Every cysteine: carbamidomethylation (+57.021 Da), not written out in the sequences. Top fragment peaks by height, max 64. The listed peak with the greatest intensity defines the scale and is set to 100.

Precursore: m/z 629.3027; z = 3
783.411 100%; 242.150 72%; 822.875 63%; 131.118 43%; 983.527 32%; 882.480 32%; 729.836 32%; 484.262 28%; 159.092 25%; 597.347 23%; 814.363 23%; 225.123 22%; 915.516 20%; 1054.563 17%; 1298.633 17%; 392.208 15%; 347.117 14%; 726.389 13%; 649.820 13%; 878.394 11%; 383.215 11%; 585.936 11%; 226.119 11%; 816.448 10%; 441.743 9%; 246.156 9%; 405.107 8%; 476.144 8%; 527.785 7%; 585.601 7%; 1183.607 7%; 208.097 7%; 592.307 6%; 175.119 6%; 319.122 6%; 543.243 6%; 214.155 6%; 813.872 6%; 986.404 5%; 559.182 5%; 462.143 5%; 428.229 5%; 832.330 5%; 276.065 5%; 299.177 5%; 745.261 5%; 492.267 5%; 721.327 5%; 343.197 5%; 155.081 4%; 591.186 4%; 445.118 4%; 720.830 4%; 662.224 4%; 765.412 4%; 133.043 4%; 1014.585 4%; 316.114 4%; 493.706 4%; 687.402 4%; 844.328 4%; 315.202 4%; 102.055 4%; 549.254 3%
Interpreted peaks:
Imm-E	102.055
Imm-C(cam)	133.043
Imm-W	159.092
y1	175.119
a2	214.155
b2-17	225.123
b2	242.150
y2	246.156
int. CD	276.065
y5^2+	299.177
int. DEA	316.114
int. WC-28	319.122
int. WC	347.117
y3	383.215
y7^2+	392.208
int. CDE	405.107
b3	428.229
y8^2+	441.743
int. WCD	462.143
int. CDEA	476.144
y4	484.262
y9^2+	492.267
y10^2+	527.785
int. WCDE	591.186
y11^2+	592.307
y5	597.347
y12^2+	649.820
y13-18^2+	720.830
y13-17^2+	721.327
y6	726.389
y13^2+	729.836
y7	783.411
y14-18^2+	813.872
y14-17^2+	814.363
y14^2+	822.875
b6	832.330
y15-17^2+	878.394
y8	882.480
y9	983.527
b8-18	986.404
y10	1054.563
y11	1183.607
y12	1298.633
Peptide: LQWCDEATVGEITHAR
Reliability: 0.99
Close rivals: none found
PTMs: only the fixed ones
Chemical formula: C80H124N24O27S
Monoisotopic mass: 1884.8788 Da
Intensity explained: 81%
Taxon: Homo sapiens
Precursor neutral mass: 1884.886 Da

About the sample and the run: Source organism: Homo sapiens. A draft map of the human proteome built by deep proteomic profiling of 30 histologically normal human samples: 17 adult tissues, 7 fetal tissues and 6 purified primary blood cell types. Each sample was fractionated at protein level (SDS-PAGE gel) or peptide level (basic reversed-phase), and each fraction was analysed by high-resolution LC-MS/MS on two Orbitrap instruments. Recorded for this sample: clinical group: histologically normal; time: adult; material: heart; extract: basic reversed-phase peptide fractionation; method: basic reversed-phase fractionation, LTQ Orbitrap Velos; fraction: 02. Fragmentation used: HCD.